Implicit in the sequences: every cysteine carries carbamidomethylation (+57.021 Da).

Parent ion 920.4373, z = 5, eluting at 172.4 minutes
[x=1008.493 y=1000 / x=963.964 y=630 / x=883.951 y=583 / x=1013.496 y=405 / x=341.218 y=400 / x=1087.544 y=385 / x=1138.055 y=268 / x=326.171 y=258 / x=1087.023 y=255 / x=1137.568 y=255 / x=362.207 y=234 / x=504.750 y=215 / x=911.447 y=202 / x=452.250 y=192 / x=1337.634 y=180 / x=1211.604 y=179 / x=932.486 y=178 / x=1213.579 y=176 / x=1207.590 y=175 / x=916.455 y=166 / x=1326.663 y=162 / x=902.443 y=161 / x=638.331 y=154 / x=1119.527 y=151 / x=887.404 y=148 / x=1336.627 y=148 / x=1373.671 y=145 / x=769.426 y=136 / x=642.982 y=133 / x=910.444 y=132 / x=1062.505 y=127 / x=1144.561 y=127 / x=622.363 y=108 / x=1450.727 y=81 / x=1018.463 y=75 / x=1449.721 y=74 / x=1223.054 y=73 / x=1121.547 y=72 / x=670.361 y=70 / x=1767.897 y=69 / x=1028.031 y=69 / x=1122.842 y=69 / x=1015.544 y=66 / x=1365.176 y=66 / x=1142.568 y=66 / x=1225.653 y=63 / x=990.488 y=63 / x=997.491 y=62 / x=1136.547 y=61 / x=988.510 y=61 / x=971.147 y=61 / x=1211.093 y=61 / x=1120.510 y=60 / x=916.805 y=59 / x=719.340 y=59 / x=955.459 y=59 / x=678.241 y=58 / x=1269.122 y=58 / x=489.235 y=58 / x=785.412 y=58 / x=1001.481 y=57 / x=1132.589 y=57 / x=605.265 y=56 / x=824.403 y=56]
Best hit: QLVPTMCGMPLNMHLISSMVSDVTM[Oxidation]DLQIEAQPSWWSFAK at M+3 (long shot, 25%); else QLVPTMCGMPLNM[Oxidation]HLISSMVSDVTMDLQIEAQPSWWSFAK at M+3 (long shot, 25%); else QLVPTMCGMPLNMHLISSM[Oxidation]VSDVTMDLQIEAQPSWWSFAK at M+3 (long shot, 25%); else QLVPTMCGMPLN[Deamidated]MHLISSM[Oxidation]VSDVTMDLQIEAQPSWWSFAK at M+2 (long shot, 10%); else something else (long shot, 15%)
Fragment assignments for the first candidate: b3 at 341.218, y4 at 452.250, y8(2+) at 504.750, y5 at 638.331, b6 at 670.361, int PTMCGM at 678.241, y6 at 824.403, b8 at 887.404, b16-NH3(2+) at 910.444, y7 at 911.447, y8-H2O at 990.488, b18-NH3(2+) at 997.491, y8 at 1008.493, b9 at 1018.463, b19-H2O(2+) at 1062.505, y9-NH3 at 1119.527, y9 at 1136.547, y10 at 1207.590, b22-NH3(2+) at 1213.579, y11 at 1336.627, y11 isotope at 1337.634, y12 at 1449.721, y12 isotope at 1450.727

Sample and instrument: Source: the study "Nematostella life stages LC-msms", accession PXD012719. Taxon: Nematostella vectensis. Digested with trypsin. Note that the data were acquired on Q Exactive with HCD fragmentation.